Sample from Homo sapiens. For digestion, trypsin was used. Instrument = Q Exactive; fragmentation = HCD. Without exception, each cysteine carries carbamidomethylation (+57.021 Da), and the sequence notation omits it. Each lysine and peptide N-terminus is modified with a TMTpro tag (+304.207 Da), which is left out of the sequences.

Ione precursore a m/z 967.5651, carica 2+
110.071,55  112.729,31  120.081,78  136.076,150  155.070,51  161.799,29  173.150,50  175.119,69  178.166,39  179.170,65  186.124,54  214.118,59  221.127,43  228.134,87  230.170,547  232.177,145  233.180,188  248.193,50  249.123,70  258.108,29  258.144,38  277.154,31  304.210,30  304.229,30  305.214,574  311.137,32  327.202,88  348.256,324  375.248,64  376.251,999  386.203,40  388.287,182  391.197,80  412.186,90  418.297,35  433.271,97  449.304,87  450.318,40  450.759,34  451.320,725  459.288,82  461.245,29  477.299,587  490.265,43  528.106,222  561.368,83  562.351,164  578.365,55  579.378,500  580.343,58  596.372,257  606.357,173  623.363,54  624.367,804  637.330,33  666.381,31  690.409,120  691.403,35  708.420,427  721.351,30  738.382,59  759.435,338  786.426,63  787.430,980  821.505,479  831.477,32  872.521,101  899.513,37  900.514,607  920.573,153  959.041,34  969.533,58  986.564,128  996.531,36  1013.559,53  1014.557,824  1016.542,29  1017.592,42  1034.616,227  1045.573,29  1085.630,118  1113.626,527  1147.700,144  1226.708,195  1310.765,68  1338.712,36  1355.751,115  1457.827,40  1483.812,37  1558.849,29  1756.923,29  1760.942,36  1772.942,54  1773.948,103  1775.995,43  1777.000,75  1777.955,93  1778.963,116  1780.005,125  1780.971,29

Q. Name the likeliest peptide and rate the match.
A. {"ATFYLNVLEQK": "99%"}

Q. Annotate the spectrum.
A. 376.251: b1 | 787.430: b4 | 1014.557: b6 | 624.367: b3 | 451.320: y1 | 900.514: b5 | 477.299: b2 | 305.214: whole tag | 1113.626: b7 | 579.378: y2 | 821.505: y4 | 708.420: y3 | 759.435: a4 | 348.256: a1 | 596.372: a3 | 1034.616: y6 | 1226.708: b8 | 606.357: b3-H2O | 562.351: y2-NH3 | 920.573: y5 | 136.076: imm Y | 1147.700: y7 | 986.564: a6 | 690.409: y3-H2O | 1085.630: a7 | 1355.751: b9 | 872.521: a5 | 412.186: int. TFY | 327.202: int. LNV | 449.304: a2 | 228.134: int. LN | 561.368: y2-H2O | 459.288: b2-H2O | 391.197: int. YLN | 120.081: imm F | 249.123: int. TF | 1310.765: y8 | 214.118: int. NV | 186.124: int. NV-CO | 221.127: int. TF-CO | 490.265: int. YLNV | 1017.592: y6-NH3 | 1457.827: y9 | 1483.812: b10 | 311.137: int. FY | 277.154: int. YL | 258.108: int. EQ

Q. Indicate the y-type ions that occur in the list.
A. y1, y2, y3, y4, y5, y6, y7, y8 and y9.

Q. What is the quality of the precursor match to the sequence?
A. From the calculated m/z, 967.5658, an error of -0.7 ppm follows.

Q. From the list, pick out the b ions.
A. b1, b2, b3, b4, b5, b6, b7, b8, b9 and b10.

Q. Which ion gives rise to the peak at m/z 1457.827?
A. The ion observed at m/z 1457.827 is y9. It represents the last 9 residues (FYLNVLEQK), charge 1+.